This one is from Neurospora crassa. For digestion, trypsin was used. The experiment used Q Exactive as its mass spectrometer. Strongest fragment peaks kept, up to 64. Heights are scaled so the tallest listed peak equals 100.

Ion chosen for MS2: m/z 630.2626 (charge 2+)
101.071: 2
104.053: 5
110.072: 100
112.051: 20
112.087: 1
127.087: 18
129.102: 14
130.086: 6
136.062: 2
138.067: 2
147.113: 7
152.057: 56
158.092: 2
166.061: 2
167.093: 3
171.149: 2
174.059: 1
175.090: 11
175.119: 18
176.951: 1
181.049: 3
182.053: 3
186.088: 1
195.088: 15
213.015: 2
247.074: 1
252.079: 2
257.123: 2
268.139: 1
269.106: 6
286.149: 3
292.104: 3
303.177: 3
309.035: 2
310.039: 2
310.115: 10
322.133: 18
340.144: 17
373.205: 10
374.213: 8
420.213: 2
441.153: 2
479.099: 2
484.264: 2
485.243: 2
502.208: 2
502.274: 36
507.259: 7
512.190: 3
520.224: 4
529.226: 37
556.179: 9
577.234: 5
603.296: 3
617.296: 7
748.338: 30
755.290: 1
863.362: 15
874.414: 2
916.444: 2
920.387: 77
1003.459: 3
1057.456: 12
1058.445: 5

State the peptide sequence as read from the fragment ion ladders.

For the precursor at m/z 630.2626 in charge state 2+, the neutral mass is 1258.511 Da.

y series, read from the C-terminus, starting from water plus a proton (19.018):
y1 175.119: +156.101 = R
y2 303.177: +128.058 = Q
y3 374.213: +71.036 = A
y4 502.274: +128.061 = Q
y5 617.296: +115.022 = D
y6 748.338: +131.042 = M
y7 863.362: +115.024 = D
y8 920.387: +57.025 = G
y9 1057.456: +137.069 = H
From the final y ion to the full peptide (MH+): 202.06 = a gap that may be A + M, or D + S (this step gives no order)

Here is the b series, read from the N-terminus and starting from a proton (1.007):
b ion 340.144: +339.137 = unidentified residues
b ion 512.190: +172.046 = a gap that may be D + G (this step gives no order)

These singly charged ions give only part of the sequence: [202.06]HGDMDQAQR.

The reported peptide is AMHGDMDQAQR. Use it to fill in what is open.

AM accounts for the 202.06 gap (calc. 202.078).
Peptide mass: 1258.518 Da (calculated).

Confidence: secure
Interpreted peaks:
175.119,y1
303.177,y2
374.213,y3
502.274,y4
617.296,y5
748.338,y6
863.362,y7
920.387,y8
1057.456,y9
529.226,y9^2+
340.144,b3
512.190,b5
158.092,y1-NH3
286.149,y2-NH3
484.264,y4-H2O
485.243,y4-NH3
520.224,y9-H2O^2+
322.133,b3-H2O
175.090,a2
167.093,int(HG-CO)
195.088,int(HG)
247.074,int(DM)
269.106,int(MH)
310.115,int(HGD)
441.153,int(MHGD)
101.071,Q immonium
104.053,M immonium
110.072,H immonium
112.087,R-NH3 immonium